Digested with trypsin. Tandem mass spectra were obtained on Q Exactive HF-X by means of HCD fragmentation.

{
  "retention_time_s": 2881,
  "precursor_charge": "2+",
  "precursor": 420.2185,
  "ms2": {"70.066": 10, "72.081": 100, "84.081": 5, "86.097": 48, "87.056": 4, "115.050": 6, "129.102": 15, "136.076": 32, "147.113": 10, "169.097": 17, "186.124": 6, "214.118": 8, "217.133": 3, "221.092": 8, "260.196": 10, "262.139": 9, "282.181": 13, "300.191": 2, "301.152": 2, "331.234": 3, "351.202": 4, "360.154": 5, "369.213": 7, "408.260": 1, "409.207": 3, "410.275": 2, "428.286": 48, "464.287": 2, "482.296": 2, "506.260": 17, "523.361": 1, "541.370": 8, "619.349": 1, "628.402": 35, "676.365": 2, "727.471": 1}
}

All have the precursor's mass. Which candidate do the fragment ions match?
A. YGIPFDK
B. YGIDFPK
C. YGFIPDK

YGIPFDK, candidate A.

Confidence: confident
Matched peaks: 70.066 imm P; 84.081 imm K-NH3; 86.097 imm L/I; 129.102 y1-H2O; 136.076 imm Y; 147.113 y1; 221.092 b2; 262.139 y2; 360.154 internal PFD; 409.207 y3; 506.260 y4; 619.349 y5; 676.365 y6